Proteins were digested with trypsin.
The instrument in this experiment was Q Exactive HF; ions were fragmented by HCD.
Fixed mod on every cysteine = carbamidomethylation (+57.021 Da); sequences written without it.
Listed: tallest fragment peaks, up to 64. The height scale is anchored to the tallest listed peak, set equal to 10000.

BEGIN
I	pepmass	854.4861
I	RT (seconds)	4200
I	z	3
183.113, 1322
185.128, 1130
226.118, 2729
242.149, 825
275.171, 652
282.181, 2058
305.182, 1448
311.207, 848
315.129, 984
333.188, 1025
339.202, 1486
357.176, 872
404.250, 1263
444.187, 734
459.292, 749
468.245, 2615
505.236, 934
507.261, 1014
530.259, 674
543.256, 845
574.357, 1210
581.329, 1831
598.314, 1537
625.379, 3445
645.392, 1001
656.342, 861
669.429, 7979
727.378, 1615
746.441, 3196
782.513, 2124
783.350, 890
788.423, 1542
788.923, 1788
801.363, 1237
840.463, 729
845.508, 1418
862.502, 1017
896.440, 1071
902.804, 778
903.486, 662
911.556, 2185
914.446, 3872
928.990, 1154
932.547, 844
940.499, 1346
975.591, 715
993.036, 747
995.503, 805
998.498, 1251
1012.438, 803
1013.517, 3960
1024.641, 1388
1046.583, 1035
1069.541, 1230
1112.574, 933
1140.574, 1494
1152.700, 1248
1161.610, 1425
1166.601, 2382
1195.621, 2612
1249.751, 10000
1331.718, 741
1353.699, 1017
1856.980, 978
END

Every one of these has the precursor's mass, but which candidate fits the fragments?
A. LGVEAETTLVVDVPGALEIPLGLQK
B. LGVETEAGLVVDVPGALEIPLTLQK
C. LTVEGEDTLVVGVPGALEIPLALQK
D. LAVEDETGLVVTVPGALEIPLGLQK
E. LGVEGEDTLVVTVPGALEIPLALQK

Best fit: E
Matched b and y ions stand at 2 for A, 1 for B, 9 for C, 2 for D and 13 for E.

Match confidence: near certain, 99%
Assignments: internal AL 185.128, internal PGA 226.118, internal LQ 242.149, y2 275.171, internal PLA 282.181, internal PGAL 339.202, y4 459.292, internal PGALE 468.245, internal PGALEI 581.329, y12^2+ 625.379, y6 669.429, y7 782.513, b8-18 783.350, b8 801.363, b9-18 896.440, y8 911.556, b9 914.446, b10-18 995.503, b10 1013.517, y9 1024.641, b11 1112.574, y11 1152.700, b12-18 1195.621, y12 1249.751
Further peaks fit a co-eluting peptide: AGEWVLAIGSPFGLDNSVTAGIVSAK, 3+, precursor 853.79. Ions: y3 305.182, y4 404.250, b4 444.187, b5 543.256, y6 574.357, y7 645.392, b6 656.342, b7 727.378, y8 746.441, b8 840.463, y9 845.508, y10 932.547, y11 1046.583, y12 1161.610, y14 1331.718